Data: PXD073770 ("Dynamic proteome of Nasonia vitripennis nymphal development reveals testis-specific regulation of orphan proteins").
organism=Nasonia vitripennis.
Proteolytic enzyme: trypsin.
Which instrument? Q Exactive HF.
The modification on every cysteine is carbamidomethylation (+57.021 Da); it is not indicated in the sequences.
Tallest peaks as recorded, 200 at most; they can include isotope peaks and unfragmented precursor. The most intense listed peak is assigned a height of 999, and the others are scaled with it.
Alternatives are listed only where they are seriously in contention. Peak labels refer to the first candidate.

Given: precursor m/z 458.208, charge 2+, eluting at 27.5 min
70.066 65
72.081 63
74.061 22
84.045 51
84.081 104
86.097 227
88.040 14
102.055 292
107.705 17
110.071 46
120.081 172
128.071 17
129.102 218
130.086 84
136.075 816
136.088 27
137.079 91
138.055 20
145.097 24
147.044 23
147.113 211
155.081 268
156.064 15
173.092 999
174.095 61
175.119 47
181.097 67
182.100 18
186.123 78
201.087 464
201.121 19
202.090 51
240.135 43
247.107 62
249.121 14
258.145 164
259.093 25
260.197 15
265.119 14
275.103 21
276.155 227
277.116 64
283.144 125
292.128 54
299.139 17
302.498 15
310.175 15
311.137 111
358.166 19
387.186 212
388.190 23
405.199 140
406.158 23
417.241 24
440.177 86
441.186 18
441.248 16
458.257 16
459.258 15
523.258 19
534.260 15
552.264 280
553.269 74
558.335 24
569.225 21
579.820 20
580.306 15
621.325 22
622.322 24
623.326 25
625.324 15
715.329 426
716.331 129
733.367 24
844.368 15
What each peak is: 147.11 y1 +K; 276.16 y2 +E; 405.20 y3 +E; 552.26 y4 +F; 715.33 y5 +Y; 358.17 y5++; 844.37 y6 +E; 201.09 b2 +AE; 129.10 y1-H2O; 130.09 y1-NH3; 258.15 y2-H2O; 387.19 y3-H2O; 534.26 y4-H2O; 173.09 a2; 249.12 int(FE-CO); 259.09 int(EE); 277.12 int(FE); 283.14 int(YF-CO); 311.14 int(YF); 406.16 int(FEE); 569.23 int(EYFE); 84.05 imm E-H2O; 84.08 imm K-NH3; 102.06 imm E; 120.08 imm F; 136.08 imm Y; 137.08 imm Y iso1; 174.10 a2 iso1; 202.09 b2 iso1; 388.19 y3-H2O iso1; 553.27 y4 iso1; 716.33 y5 iso1
Possible peptides:
1. AEYFEEK (prob. 99%)
Modifications: none
Molecular formula: C42H58N8O15
Explained intensity: 77%
Bond coverage: 6 of 6
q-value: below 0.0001
Order not shown by the fragments: none